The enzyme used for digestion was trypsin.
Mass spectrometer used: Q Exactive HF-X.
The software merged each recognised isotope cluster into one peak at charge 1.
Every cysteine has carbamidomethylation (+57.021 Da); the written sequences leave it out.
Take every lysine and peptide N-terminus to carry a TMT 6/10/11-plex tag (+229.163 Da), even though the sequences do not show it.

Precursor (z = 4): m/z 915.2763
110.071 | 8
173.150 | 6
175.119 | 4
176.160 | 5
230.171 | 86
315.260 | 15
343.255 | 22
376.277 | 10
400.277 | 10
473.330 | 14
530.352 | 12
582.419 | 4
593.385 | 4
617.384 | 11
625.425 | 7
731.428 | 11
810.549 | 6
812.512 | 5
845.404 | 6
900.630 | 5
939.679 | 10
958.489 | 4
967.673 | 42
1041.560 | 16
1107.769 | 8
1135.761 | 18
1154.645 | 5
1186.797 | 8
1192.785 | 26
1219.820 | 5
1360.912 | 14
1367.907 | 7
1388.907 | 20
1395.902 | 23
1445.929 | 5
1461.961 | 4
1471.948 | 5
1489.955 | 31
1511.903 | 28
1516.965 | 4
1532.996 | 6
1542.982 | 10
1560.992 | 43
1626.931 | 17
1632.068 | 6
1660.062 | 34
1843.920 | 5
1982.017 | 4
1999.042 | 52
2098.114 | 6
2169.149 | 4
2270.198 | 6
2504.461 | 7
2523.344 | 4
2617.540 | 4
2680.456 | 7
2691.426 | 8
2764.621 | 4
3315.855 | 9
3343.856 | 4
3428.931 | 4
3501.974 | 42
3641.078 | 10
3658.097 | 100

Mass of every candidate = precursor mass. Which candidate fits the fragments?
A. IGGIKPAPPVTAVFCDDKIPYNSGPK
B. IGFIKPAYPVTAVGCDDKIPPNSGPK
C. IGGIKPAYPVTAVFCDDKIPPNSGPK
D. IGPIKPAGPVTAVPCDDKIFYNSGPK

Final answer: D, IGPIKPAGPVTAVPCDDKIFYNSGPK. Ion types: b and y; matched: 18 for A, 9 for B, 8 for C and 28 for D.

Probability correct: 0.99
Fragment assignments: 230.171 cleaved tag, 315.260 a1, 343.255 b1, 376.277 y1, 400.277 b2, 473.330 y2, 530.352 y3, 617.384 y4, 625.425 internal-GPIK, 731.428 y5, 845.404 internal-PCDDK, 939.679 a5, 958.489 internal-PCDDKI, 967.673 b5, 1041.560 y7, 1107.769 a7, 1135.761 b7, 1154.645 y8, 1192.785 b8, 1360.912 a10, 1388.907 b10, 1461.961 a11, 1471.948 b11-H2O, 1489.955 b11, 1511.903 y9, 1532.996 a12, 1542.982 b12-H2O, 1560.992 b12, 1626.931 y10, 1632.068 a13, 1660.062 b13, 1982.017 y13-NH3, 1999.042 y13, 2098.114 y14, 2169.149 y15, 2270.198 y16, 2504.461 b18, 2523.344 y19, 2617.540 b19, 2691.426 y21, 2764.621 b20, 3315.855 y25, 3658.097 precursor